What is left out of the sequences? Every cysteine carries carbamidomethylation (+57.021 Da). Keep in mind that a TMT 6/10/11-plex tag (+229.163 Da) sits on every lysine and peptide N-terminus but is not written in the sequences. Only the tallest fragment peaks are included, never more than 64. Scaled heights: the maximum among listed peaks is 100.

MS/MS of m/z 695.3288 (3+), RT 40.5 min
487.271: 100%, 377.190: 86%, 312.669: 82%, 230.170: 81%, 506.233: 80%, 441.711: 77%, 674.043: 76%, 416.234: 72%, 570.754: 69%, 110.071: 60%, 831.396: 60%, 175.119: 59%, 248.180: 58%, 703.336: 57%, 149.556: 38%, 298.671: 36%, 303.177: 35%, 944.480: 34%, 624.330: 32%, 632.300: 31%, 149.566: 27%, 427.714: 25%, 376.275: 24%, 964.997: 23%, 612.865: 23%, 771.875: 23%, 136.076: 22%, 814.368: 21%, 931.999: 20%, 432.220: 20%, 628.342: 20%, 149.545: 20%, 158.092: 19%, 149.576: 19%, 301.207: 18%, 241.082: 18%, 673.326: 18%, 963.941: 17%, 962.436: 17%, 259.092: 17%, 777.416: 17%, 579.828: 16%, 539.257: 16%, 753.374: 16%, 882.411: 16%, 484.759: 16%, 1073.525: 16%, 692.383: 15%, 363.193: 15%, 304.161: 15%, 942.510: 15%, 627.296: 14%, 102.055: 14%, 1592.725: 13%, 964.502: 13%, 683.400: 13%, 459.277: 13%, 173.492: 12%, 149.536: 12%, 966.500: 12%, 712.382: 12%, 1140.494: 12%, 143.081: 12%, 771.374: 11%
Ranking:
  ADAHEEEELQAAEEQR, 99%
Mods: only the fixed ones; Precursor mass error: -0.5 ppm; Matched intensity: 63%; Bond coverage: 14 of 15; Order not shown by the fragments: A12-E13
Marked peaks: {"102.055": "immonium E", "110.071": "immonium H", "143.081": "int(AA)", "158.092": "y1-17", "175.119": "y1", "230.170": "tag ion", "241.082": "int(EE-18)", "259.092": "int(EE)", "301.207": "b1", "303.177": "y2", "312.669": "b4^2", "377.190": "b5^2", "416.234": "b2", "432.220": "y3", "441.711": "b6^2", "459.277": "a3", "487.271": "b3", "506.233": "b7^2", "570.754": "b8^2", "624.330": "b4", "627.296": "b9^2", "632.300": "y5", "703.336": "y6", "753.374": "b5", "814.368": "y7-17", "831.396": "y7", "882.411": "b6", "944.480": "y8", "1073.525": "y9", "1140.494": "b8"}

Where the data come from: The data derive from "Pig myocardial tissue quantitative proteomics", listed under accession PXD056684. The sample material stems from Sus scrofa domesticus. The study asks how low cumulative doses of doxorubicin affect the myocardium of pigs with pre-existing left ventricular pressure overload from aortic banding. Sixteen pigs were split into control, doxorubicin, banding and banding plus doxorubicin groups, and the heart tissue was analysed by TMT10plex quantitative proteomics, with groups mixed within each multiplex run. Conditions of this sample: strain: Large White; material: myocardial tissue. The enzyme used for digestion was trypsin. MS2 spectra: HCD, acquired on Orbitrap Fusion.